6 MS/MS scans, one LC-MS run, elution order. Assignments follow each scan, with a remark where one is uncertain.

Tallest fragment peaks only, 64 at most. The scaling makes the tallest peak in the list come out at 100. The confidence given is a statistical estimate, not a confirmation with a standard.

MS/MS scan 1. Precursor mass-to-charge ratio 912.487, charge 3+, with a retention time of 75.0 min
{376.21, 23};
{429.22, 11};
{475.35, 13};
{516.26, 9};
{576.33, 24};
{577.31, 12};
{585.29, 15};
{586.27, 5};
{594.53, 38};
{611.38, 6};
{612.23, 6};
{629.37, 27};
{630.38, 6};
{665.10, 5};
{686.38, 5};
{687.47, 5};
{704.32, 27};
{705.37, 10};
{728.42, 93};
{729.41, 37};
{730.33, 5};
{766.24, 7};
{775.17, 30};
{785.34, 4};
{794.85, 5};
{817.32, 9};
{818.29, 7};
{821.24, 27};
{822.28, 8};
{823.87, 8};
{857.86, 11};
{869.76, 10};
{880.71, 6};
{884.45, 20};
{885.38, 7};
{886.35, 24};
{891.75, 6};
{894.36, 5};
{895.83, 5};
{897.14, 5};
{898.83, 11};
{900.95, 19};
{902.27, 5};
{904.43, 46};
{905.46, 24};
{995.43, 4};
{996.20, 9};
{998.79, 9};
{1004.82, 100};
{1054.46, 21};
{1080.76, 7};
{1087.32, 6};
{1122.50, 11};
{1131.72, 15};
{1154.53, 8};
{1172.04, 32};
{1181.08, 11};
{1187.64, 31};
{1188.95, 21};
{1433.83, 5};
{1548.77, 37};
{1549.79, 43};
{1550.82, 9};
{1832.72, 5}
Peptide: (+229.16)-AGASIVGVNC(+47.98)HFDPSVSLQTVK(+229.16)
Estimated confidence: likely
Observed mass: 2734.439 Da
Labelled peaks:
{376.21, 23} <y1>;
{429.22, 11} <b3>;
{475.35, 13} <y2>;
{516.26, 9} <b4>;
{576.33, 24} <y3>;
{577.31, 12} <y3 M+1>;
{585.29, 15} <?>;
{586.27, 5} <?>;
{594.53, 38} <y9++>;
{611.38, 6} <b5-H2O>;
{612.23, 6} <?>;
{629.37, 27} <b5>;
{630.38, 6} <b5 M+1>;
{665.10, 5} <?>;
{686.38, 5} <y4-H2O>;
{687.47, 5} <y4-NH3>;
{704.32, 27} <y4>;
{705.37, 10} <y4 M+1>;
{728.42, 93} <b6>;
{729.41, 37} <b6 M+1>;
{730.33, 5} <?>;
{766.24, 7} <?>;
{775.17, 30} <b13++>;
{785.34, 4} <?>;
{794.85, 5} <?>;
{817.32, 9} <?>;
{818.29, 7} <?>;
{821.24, 27} <?>;
{822.28, 8} <?>;
{823.87, 8} <b14++>;
{857.86, 11} <b15-H2O++>;
{869.76, 10} <y13++>;
{880.71, 6} <?>;
{884.45, 20} <b8>;
{885.38, 7} <b8 M+1>;
{886.35, 24} <?>;
{891.75, 6} <?>;
{894.36, 5} <?>;
{895.83, 5} <?>;
{897.14, 5} <?>;
{898.83, 11} <?>;
{900.95, 19} <?>;
{902.27, 5} <?>;
{904.43, 46} <y6>;
{905.46, 24} <y6 M+1>;
{995.43, 4} <y16-H2O++>;
{996.20, 9} <?>;
{998.79, 9} <?>;
{1004.82, 100} <y16++>;
{1054.46, 21} <y17++>;
{1080.76, 7} <b19++>;
{1087.32, 6} <?>;
{1122.50, 11} <b20-NH3++ or b20-H2O++>;
{1131.72, 15} <?>;
{1154.53, 8} <y19++>;
{1172.04, 32} <b21-H2O++ or b21-NH3++>;
{1181.08, 11} <?>;
{1187.64, 31} <y9>;
{1188.95, 21} <?>;
{1433.83, 5} <b12>;
{1548.77, 37} <b13>;
{1549.79, 43} <b13 M+1>;
{1550.82, 9} <?>;
{1832.72, 5} <?>

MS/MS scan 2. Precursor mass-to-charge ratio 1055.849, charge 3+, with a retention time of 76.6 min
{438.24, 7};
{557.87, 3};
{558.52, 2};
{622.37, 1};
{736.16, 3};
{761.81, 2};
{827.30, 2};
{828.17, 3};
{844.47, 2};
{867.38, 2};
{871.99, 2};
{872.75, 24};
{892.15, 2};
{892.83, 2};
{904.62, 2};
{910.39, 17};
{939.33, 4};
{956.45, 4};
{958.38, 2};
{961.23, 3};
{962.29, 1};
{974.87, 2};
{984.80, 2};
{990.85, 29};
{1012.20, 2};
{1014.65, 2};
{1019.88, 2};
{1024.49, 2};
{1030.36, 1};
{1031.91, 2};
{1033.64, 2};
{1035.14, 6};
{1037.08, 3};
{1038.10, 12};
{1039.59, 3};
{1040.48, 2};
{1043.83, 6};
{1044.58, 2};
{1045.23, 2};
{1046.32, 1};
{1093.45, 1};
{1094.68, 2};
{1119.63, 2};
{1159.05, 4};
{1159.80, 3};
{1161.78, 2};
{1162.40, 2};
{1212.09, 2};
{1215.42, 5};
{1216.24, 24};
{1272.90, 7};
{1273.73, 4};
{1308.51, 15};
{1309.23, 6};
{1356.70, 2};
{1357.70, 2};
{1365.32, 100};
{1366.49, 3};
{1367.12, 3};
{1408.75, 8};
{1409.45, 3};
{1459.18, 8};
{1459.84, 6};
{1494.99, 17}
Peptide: (+229.16)-TNNWVNRPPTLMEQYNEINAISTAC(+57.02)
Estimated confidence: near certain
Backbone bonds with an ion: 9 of 24; Protein: Aminopeptidase N (Anpep, P97449); Residues: 736-760; Observed mass: 3164.525 Da
Labelled peaks:
{438.24, 7} <y4>;
{557.87, 3} <b7++>;
{558.52, 2} <?>;
{622.37, 1} <?>;
{736.16, 3} <y7>;
{761.81, 2} <?>;
{827.30, 2} <?>;
{828.17, 3} <?>;
{844.47, 2} <b5>;
{867.38, 2} <?>;
{871.99, 2} <?>;
{872.75, 24} <?>;
{892.15, 2} <b13++>;
{892.83, 2} <?>;
{904.62, 2} <?>;
{910.39, 17} <?>;
{939.33, 4} <?>;
{956.45, 4} <?>;
{958.38, 2} <?>;
{961.23, 3} <?>;
{962.29, 1} <?>;
{974.87, 2} <?>;
{984.80, 2} <?>;
{990.85, 29} <?>;
{1012.20, 2} <?>;
{1014.65, 2} <?>;
{1019.88, 2} <?>;
{1024.49, 2} <?>;
{1030.36, 1} <?>;
{1031.91, 2} <?>;
{1033.64, 2} <?>;
{1035.14, 6} <?>;
{1037.08, 3} <?>;
{1038.10, 12} <?>;
{1039.59, 3} <?>;
{1040.48, 2} <?>;
{1043.83, 6} <?>;
{1044.58, 2} <?>;
{1045.23, 2} <?>;
{1046.32, 1} <?>;
{1093.45, 1} <?>;
{1094.68, 2} <b16++>;
{1119.63, 2} <?>;
{1159.05, 4} <b17++>;
{1159.80, 3} <?>;
{1161.78, 2} <y20++>;
{1162.40, 2} <?>;
{1212.09, 2} <?>;
{1215.42, 5} <?>;
{1216.24, 24} <?>;
{1272.90, 7} <b19++>;
{1273.73, 4} <?>;
{1308.51, 15} <b20++ or b9>;
{1309.23, 6} <?>;
{1356.70, 2} <?>;
{1357.70, 2} <?>;
{1365.32, 100} <?>;
{1366.49, 3} <?>;
{1367.12, 3} <?>;
{1408.75, 8} <?>;
{1409.45, 3} <?>;
{1459.18, 8} <b23++>;
{1459.84, 6} <?>;
{1494.99, 17} <?>

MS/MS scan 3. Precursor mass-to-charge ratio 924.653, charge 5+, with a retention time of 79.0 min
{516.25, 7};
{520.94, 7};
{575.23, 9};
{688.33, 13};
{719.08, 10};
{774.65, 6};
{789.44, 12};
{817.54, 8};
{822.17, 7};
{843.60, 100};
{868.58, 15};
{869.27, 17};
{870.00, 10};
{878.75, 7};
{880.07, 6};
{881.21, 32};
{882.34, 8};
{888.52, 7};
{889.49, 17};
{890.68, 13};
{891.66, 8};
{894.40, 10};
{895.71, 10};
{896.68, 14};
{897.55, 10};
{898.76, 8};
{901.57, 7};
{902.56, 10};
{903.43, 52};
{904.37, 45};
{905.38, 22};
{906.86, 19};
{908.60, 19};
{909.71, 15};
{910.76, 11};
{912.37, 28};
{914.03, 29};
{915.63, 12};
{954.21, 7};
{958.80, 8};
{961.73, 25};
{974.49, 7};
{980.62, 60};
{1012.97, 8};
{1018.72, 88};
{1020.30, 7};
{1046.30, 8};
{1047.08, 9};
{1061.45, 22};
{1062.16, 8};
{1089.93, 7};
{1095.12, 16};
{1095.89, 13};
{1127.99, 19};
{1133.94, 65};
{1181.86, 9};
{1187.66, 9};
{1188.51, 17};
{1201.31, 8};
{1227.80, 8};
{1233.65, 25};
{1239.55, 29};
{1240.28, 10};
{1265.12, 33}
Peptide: (+229.16)-TPFITNPGYDTENGIQLPGTTHQQPSVGQQM(+15.99)IFEEHGFR at M+2
Estimated confidence: toss-up
Could also be: (+229.16)-TPFITNPGYDTEN(+0.98)GIQLPGTTHQQPSVGQQM(+15.99)IFEEHGFR at M+1 - long shot; (+229.16)-TPFITN(+0.98)PGYDTENGIQLPGTTHQQPSVGQQM(+15.99)IFEEHGFR at M+1 - long shot
The 1 Da shift has two readings: isotope or deamidation.
Observed mass: 4618.229 Da (M+2 peak)
Labelled peaks for the first candidate:
{516.25, 7} <y4>;
{520.94, 7} <?>;
{575.23, 9} <b3>;
{688.33, 13} <b4>;
{719.08, 10} <?>;
{774.65, 6} <?>;
{789.44, 12} <b5>;
{817.54, 8} <?>;
{822.17, 7} <?>;
{843.60, 100} <?>;
{868.58, 15} <?>;
{869.27, 17} <?>;
{870.00, 10} <?>;
{878.75, 7} <?>;
{880.07, 6} <?>;
{881.21, 32} <y23+++>;
{882.34, 8} <?>;
{888.52, 7} <?>;
{889.49, 17} <y15++>;
{890.68, 13} <?>;
{891.66, 8} <?>;
{894.40, 10} <?>;
{895.71, 10} <?>;
{896.68, 14} <?>;
{897.55, 10} <?>;
{898.76, 8} <?>;
{901.57, 7} <?>;
{902.56, 10} <?>;
{903.43, 52} <b6>;
{904.37, 45} <?>;
{905.38, 22} <?>;
{906.86, 19} <?>;
{908.60, 19} <?>;
{909.71, 15} <?>;
{910.76, 11} <?>;
{912.37, 28} <?>;
{914.03, 29} <?>;
{915.63, 12} <?>;
{954.21, 7} <?>;
{958.80, 8} <?>;
{961.73, 25} <?>;
{974.49, 7} <?>;
{980.62, 60} <?>;
{1012.97, 8} <?>;
{1018.72, 88} <?>;
{1020.30, 7} <?>;
{1046.30, 8} <?>;
{1047.08, 9} <?>;
{1061.45, 22} <y28+++>;
{1062.16, 8} <?>;
{1089.93, 7} <?>;
{1095.12, 16} <?>;
{1095.89, 13} <?>;
{1127.99, 19} <?>;
{1133.94, 65} <?>;
{1181.86, 9} <?>;
{1187.66, 9} <?>;
{1188.51, 17} <?>;
{1201.31, 8} <?>;
{1227.80, 8} <?>;
{1233.65, 25} <?>;
{1239.55, 29} <?>;
{1240.28, 10} <?>;
{1265.12, 33} <?>

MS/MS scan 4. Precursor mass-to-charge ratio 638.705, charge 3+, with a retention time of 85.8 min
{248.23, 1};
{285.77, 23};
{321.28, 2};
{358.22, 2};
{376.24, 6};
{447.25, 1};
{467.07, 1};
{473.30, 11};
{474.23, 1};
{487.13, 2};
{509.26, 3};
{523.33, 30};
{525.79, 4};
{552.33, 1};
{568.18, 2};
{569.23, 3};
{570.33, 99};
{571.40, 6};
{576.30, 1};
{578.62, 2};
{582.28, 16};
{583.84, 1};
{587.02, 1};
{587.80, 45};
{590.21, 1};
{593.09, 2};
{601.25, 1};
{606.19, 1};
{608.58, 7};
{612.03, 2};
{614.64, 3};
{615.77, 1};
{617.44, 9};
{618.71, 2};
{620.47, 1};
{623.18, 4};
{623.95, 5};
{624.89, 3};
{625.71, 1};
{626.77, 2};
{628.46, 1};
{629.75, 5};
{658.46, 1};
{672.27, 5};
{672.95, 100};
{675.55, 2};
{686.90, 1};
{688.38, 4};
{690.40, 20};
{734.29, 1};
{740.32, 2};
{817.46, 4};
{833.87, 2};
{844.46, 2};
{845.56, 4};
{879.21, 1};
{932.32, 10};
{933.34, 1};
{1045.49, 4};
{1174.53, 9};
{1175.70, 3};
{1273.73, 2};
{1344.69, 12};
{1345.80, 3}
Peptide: (+229.16)-PFTIEDIEVAPPK(+229.16)
Estimated confidence: near certain
Backbone bonds with an ion: 9 of 12; Protein: Alcohol dehydrogenase 1 (Adh1, P00329); Residues: 21-33; Observed mass: 1913.093 Da
Labelled peaks:
{248.23, 1} <?>;
{285.77, 23} <y3++>;
{321.28, 2} <?>;
{358.22, 2} <y1-H2O>;
{376.24, 6} <y1>;
{447.25, 1} <?>;
{467.07, 1} <?>;
{473.30, 11} <y2>;
{474.23, 1} <?>;
{487.13, 2} <?>;
{509.26, 3} <?>;
{523.33, 30} <b7++>;
{525.79, 4} <?>;
{552.33, 1} <?>;
{568.18, 2} <?>;
{569.23, 3} <?>;
{570.33, 99} <y3>;
{571.40, 6} <y3 M+1>;
{576.30, 1} <?>;
{578.62, 2} <?>;
{582.28, 16} <?>;
{583.84, 1} <?>;
{587.02, 1} <?>;
{587.80, 45} <b8++>;
{590.21, 1} <?>;
{593.09, 2} <?>;
{601.25, 1} <?>;
{606.19, 1} <?>;
{608.58, 7} <?>;
{612.03, 2} <?>;
{614.64, 3} <?>;
{615.77, 1} <?>;
{617.44, 9} <?>;
{618.71, 2} <?>;
{620.47, 1} <?>;
{623.18, 4} <?>;
{623.95, 5} <?>;
{624.89, 3} <?>;
{625.71, 1} <?>;
{626.77, 2} <?>;
{628.46, 1} <?>;
{629.75, 5} <?>;
{658.46, 1} <?>;
{672.27, 5} <?>;
{672.95, 100} <b10++>;
{675.55, 2} <?>;
{686.90, 1} <?>;
{688.38, 4} <b4>;
{690.40, 20} <?>;
{734.29, 1} <?>;
{740.32, 2} <?>;
{817.46, 4} <b5>;
{833.87, 2} <?>;
{844.46, 2} <?>;
{845.56, 4} <?>;
{879.21, 1} <?>;
{932.32, 10} <b6>;
{933.34, 1} <b6 M+1>;
{1045.49, 4} <b7>;
{1174.53, 9} <b8>;
{1175.70, 3} <b8 M+1>;
{1273.73, 2} <b9>;
{1344.69, 12} <b10>;
{1345.80, 3} <b10 M+1>

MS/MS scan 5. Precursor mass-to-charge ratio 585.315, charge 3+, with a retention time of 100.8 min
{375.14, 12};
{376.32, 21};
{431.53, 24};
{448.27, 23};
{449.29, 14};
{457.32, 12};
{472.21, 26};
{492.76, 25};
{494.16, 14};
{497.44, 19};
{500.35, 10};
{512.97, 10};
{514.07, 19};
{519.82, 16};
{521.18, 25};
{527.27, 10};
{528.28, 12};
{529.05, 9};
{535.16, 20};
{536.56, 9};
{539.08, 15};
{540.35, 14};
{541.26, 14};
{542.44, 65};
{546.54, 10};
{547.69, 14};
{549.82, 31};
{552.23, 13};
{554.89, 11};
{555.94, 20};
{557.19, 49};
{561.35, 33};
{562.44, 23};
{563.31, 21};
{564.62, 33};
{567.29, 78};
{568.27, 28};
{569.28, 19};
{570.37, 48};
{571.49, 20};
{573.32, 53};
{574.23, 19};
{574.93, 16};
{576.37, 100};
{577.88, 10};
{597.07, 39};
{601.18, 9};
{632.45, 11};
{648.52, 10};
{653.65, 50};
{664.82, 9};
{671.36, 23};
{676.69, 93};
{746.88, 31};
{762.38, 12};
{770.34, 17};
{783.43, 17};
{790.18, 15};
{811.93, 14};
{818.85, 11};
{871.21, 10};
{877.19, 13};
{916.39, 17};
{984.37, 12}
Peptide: unknown
Observed mass: 1752.923 Da

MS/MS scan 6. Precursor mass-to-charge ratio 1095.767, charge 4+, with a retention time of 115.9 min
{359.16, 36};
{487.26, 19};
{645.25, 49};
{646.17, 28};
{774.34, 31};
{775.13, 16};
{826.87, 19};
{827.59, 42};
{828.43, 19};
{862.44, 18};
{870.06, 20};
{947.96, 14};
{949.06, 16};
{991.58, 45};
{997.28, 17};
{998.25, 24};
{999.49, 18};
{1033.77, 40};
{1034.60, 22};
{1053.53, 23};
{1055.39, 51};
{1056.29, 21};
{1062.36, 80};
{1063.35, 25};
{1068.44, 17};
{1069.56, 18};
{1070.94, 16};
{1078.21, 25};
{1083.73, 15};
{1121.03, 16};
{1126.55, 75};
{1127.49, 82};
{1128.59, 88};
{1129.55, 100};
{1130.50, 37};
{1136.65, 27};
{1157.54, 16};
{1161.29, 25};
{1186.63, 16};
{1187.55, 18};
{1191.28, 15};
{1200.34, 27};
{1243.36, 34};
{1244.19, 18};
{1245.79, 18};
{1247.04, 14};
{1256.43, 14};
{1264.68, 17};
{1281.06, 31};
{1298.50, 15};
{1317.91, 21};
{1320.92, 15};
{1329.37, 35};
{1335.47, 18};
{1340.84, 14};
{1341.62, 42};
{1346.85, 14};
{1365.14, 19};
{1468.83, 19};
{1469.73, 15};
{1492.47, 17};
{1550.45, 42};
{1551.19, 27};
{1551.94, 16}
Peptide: (+229.16)-M(+15.99)YTDIQEPMLNAAQEQFGGN(+0.98)PFASLVSSSSSAEGTQPSR at M+1
Estimated confidence: long shot
Could also be: (+229.16)-M(+15.99)YTDIQEPMLNAAQ(+0.98)EQFGGNPFASLVSSSSSAEGTQPSR at M+1 - long shot; (+229.16)-M(+15.99)YTDIQEPMLN(+0.98)AAQEQFGGNPFASLVSSSSSAEGTQPSR at M+1 - long shot; (+229.16)-M(+15.99)YTDIQEPMLNAAQEQFGGNPFASLVSSSSSAEGTQPSR at M+2 - long shot
The 1 Da shift has two readings: isotope or deamidation.
Observed mass: 4379.039 Da (M+1 peak)
Labelled peaks for the first candidate:
{359.16, 36} <y3>;
{487.26, 19} <y4>;
{645.25, 49} <y6>;
{646.17, 28} <?>;
{774.34, 31} <y7>;
{775.13, 16} <?>;
{826.87, 19} <b12++>;
{827.59, 42} <?>;
{828.43, 19} <?>;
{862.44, 18} <?>;
{870.06, 20} <?>;
{947.96, 14} <y19++>;
{949.06, 16} <?>;
{991.58, 45} <?>;
{997.28, 17} <?>;
{998.25, 24} <?>;
{999.49, 18} <?>;
{1033.77, 40} <y21++>;
{1034.60, 22} <?>;
{1053.53, 23} <y22-H2O++>;
{1055.39, 51} <?>;
{1056.29, 21} <?>;
{1062.36, 80} <y22++>;
{1063.35, 25} <?>;
{1068.44, 17} <?>;
{1069.56, 18} <?>;
{1070.94, 16} <?>;
{1078.21, 25} <?>;
{1083.73, 15} <?>;
{1121.03, 16} <?>;
{1126.55, 75} <b7>;
{1127.49, 82} <?>;
{1128.59, 88} <b17++>;
{1129.55, 100} <?>;
{1130.50, 37} <?>;
{1136.65, 27} <?>;
{1157.54, 16} <?>;
{1161.29, 25} <?>;
{1186.63, 16} <?>;
{1187.55, 18} <?>;
{1191.28, 15} <?>;
{1200.34, 27} <y24++>;
{1243.36, 34} <b20++>;
{1244.19, 18} <?>;
{1245.79, 18} <?>;
{1247.04, 14} <?>;
{1256.43, 14} <?>;
{1264.68, 17} <y25++>;
{1281.06, 31} <?>;
{1298.50, 15} <?>;
{1317.91, 21} <?>;
{1320.92, 15} <?>;
{1329.37, 35} <?>;
{1335.47, 18} <?>;
{1340.84, 14} <?>;
{1341.62, 42} <?>;
{1346.85, 14} <?>;
{1365.14, 19} <b22++>;
{1468.83, 19} <?>;
{1469.73, 15} <?>;
{1492.47, 17} <?>;
{1550.45, 42} <b26++>;
{1551.19, 27} <?>;
{1551.94, 16} <?>

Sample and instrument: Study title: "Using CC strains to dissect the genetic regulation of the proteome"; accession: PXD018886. Organism(s): Mus musculus. Liver proteomes from male and female mice of 58 Collaborative Cross inbred strains were profiled to study genetic and sex regulation of protein abundance and map protein QTLs. Samples were multiplexed in twelve TMT11plex sets with a pooled reference channel, each fractionated before LC-MS/MS. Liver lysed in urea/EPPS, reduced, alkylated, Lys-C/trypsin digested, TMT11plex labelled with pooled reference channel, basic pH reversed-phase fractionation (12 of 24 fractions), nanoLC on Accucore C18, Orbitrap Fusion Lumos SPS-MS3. Recorded for this sample: material: liver; strain: Collaborative Cross inbred strains (mixed); mixed: 10 Collaborative Cross mice of both sexes plus pooled reference channel. For digestion, trypsin was used. Tandem mass spectra were obtained on Orbitrap Fusion Lumos by means of CID fragmentation. Fragment m/z values are accurate only to about 0.5.